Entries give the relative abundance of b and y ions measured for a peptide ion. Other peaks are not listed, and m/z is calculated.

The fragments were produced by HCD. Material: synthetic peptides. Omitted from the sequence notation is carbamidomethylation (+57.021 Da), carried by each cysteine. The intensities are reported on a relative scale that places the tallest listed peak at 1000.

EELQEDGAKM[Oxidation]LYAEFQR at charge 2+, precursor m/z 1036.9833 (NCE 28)
175.119 = 517 <y1>, 372.177 = 219 <b3>, 450.246 = 604 <y3>, 500.235 = 163 <b4>, 579.289 = 206 <y4>, 650.326 = 572 <y5>, 665.335 = 499 <y11++>, 744.305 = 560 <b6>
813.389 = 644 <y6>, 851.399 = 545 <y14++>, 872.363 = 223 <b8>, 907.941 = 960 <y15++>, 926.473 = 638 <y7>, 972.462 = 615 <y16++>, 1000.458 = 240 <b9>, 1073.508 = 568 <y8>
1201.603 = 271 <y9>, 1329.662 = 1000 <y11>

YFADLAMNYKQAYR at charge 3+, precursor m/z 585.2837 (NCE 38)
175.119 = 501 <y1>, 311.139 = 466 <b2>, 333.190 = 63 <y5++>, 338.182 = 233 <y2>, 382.176 = 35 <b3>, 409.219 = 519 <y3>, 414.722 = 86 <y6++>, 471.743 = 205 <y7++>
497.203 = 34 <b4>, 537.278 = 1000 <y4>, 572.782 = 337 <y9++>, 629.324 = 177 <y10++>, 665.373 = 676 <y5>, 686.838 = 95 <y11++>, 722.356 = 117 <y12++>, 795.890 = 18 <y13++>
828.436 = 557 <y6>, 942.479 = 908 <y7>, 1073.520 = 710 <y8>, 1144.557 = 521 <y9>, 1257.641 = 73 <y10>, 1372.668 = 45 <y11>, 1443.705 = 8 <y12>

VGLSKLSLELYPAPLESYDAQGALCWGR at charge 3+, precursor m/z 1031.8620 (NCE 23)
175.119 = 49 <y1>, 232.140 = 244 <y2>, 270.181 = 12 <b3>, 357.213 = 16 <b4>, 418.220 = 211 <y3>, 464.279 = 37 <b9++>, 474.229 = 25 <y8++>, 485.308 = 33 <b5>
509.748 = 20 <y9++>, 520.821 = 115 <b10++>, 578.250 = 359 <y4>, 598.392 = 69 <b6>, 602.353 = 120 <b11++>, 648.793 = 30 <y11++>, 650.879 = 81 <b12++>, 685.424 = 38 <b7>
686.398 = 102 <b13++>, 691.334 = 235 <y5>, 734.924 = 48 <b14++>, 756.830 = 20 <y13++>, 762.372 = 107 <y6>, 791.466 = 35 <b15++>, 798.508 = 73 <b8>, 819.393 = 490 <y7>
855.987 = 83 <b16++>, 861.899 = 877 <y15++>, 897.417 = 28 <y16++>, 899.503 = 53 <b17++>, 927.551 = 149 <b9>, 945.944 = 1000 <y17++>, 947.452 = 260 <y8>, 981.035 = 25 <b18++>
1018.489 = 197 <y9>, 1027.475 = 263 <y18++>, 1038.549 = 50 <b19++>, 1040.635 = 408 <b10>, 1074.067 = 51 <b20++>, 1084.017 = 24 <y19++>, 1133.516 = 212 <y10>, 1138.096 = 73 <b21++>
1148.539 = 18 <y20++>, 1166.607 = 31 <b22++>, 1202.126 = 46 <b23++>, 1203.698 = 689 <b11>, 1258.668 = 39 <b24++>, 1296.579 = 96 <y11>, 1300.751 = 14 <b12>, 1371.788 = 302 <b13>
1383.611 = 158 <y12>, 1431.723 = 15 <b26++>, 1512.654 = 64 <y13>, 1581.925 = 18 <b15>, 1710.968 = 16 <b16>, 1722.790 = 121 <y15>, 1793.828 = 23 <y16>

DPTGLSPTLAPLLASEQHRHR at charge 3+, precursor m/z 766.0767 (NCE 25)
175.119 = 31 <y1>, 213.087 = 72 <b2>, 312.178 = 6 <y2>, 314.135 = 124 <b3>, 367.202 = 5 <y5++>, 371.156 = 152 <b4>, 484.240 = 280 <b5>, 571.272 = 278 <b6>
605.338 = 31 <y4>, 668.325 = 4 <b7>, 672.368 = 50 <y11++>, 707.887 = 52 <y12++>, 733.396 = 8 <y5>, 764.429 = 29 <y13++>, 769.373 = 6 <b8>, 814.953 = 44 <y14++>
863.479 = 1000 <y15++>, 882.457 = 8 <b9>, 906.995 = 828 <y16++>, 963.537 = 129 <y17++>, 992.048 = 262 <y18++>, 1042.572 = 100 <y19++>

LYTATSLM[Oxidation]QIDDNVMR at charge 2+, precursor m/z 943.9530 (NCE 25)
175.119 = 388 <y1>, 277.155 = 306 <b2>, 306.159 = 344 <y2>, 378.202 = 283 <b3>, 405.228 = 140 <y3>, 637.319 = 156 <b6>, 719.837 = 154 <y12++>, 749.325 = 662 <y6>
750.403 = 242 <b7>, 805.879 = 169 <y14++>, 862.409 = 317 <y7>, 990.467 = 711 <y8>, 1137.503 = 804 <y9>, 1250.587 = 326 <y10>, 1337.619 = 1000 <y11>, 1438.667 = 473 <y12>
1509.704 = 179 <y13>, 1610.751 = 150 <y14>

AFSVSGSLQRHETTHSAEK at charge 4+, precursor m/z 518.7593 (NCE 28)
147.113 = 124 <y1>, 191.099 = 46 <y5+++>, 219.113 = 228 <b2>, 276.155 = 36 <y2>, 306.145 = 82 <b3>, 434.225 = 67 <y4>, 492.245 = 33 <b5>, 501.251 = 74 <b14+++>
527.597 = 101 <y14+++>, 556.608 = 606 <y15+++>, 571.283 = 43 <y5>, 589.631 = 251 <y16+++>, 618.642 = 1000 <y17+++>, 662.324 = 42 <y11++>, 667.664 = 90 <y18+++>, 672.331 = 46 <y6>
718.866 = 52 <y12++>, 762.382 = 65 <y13++>, 773.379 = 45 <y7>, 790.892 = 192 <y14++>, 834.408 = 831 <y15++>, 883.943 = 37 <y16++>

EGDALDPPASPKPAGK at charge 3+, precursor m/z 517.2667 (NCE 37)
147.113 = 85 <y1>, 187.071 = 69 <b2>, 204.134 = 102 <y2>, 275.171 = 27 <y3>, 302.098 = 62 <b3>, 342.706 = 25 <y7++>, 372.224 = 230 <y4>, 373.135 = 19 <b4>
378.224 = 9 <y8++>, 426.751 = 366 <y9++>, 475.277 = 1000 <y10++>, 500.319 = 16 <y5>, 532.790 = 29 <y11++>, 597.372 = 141 <y6>, 684.404 = 97 <y7>, 755.441 = 111 <y8>
852.494 = 349 <y9>, 949.547 = 79 <y10>

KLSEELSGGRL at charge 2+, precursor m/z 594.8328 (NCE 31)
132.102 = 31 <y1>, 242.186 = 85 <b2>, 329.218 = 29 <b3>, 402.246 = 44 <y4>, 458.261 = 28 <b4>, 489.278 = 151 <y5>, 529.285 = 54 <b10++>, 602.362 = 154 <y6>
700.388 = 34 <b6>, 731.405 = 159 <y7>, 860.447 = 134 <y8>, 947.479 = 1000 <y9>, 1060.563 = 413 <y10>

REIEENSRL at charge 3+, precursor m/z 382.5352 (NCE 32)
132.102 = 157 <y1>, 286.151 = 1000 <b2>, 288.203 = 82 <y2>, 375.235 = 403 <y3>, 399.235 = 758 <b3>, 489.278 = 562 <y4>, 528.278 = 516 <b4>, 618.321 = 275 <y5>
657.320 = 92 <b5>, 747.363 = 27 <y6>

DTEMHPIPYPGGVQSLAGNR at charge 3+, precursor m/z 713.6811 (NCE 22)
175.119 = 20 <y1>, 217.082 = 17 <b2>, 289.162 = 17 <y2>, 346.124 = 8 <b3>, 346.183 = 179 <y3>, 373.201 = 74 <y7++>, 412.684 = 12 <b7++>, 417.220 = 271 <y4>
422.735 = 21 <y8++>, 451.246 = 16 <y9++>, 461.210 = 105 <b8++>, 528.283 = 1000 <y11++>, 530.305 = 135 <y5>, 542.742 = 71 <b9++>, 591.268 = 38 <b10++>, 609.815 = 15 <y12++>
614.224 = 38 <b5>, 617.337 = 330 <y6>, 619.779 = 42 <b11++>, 648.290 = 139 <b12++>, 658.341 = 119 <y13++>, 697.824 = 145 <b13++>, 745.395 = 345 <y7>, 761.853 = 111 <b14++>
805.369 = 104 <b15++>, 824.361 = 203 <b7>, 831.939 = 10 <y16++>, 844.464 = 29 <y8>, 861.911 = 27 <b16++>, 897.430 = 57 <b17++>, 901.485 = 33 <y9>, 921.413 = 16 <b8>
958.506 = 99 <y10>, 961.981 = 11 <y18++>, 1055.559 = 156 <y11>, 1084.477 = 538 <b9>, 1238.551 = 33 <b11>, 1295.573 = 108 <b12>, 1394.641 = 67 <b13>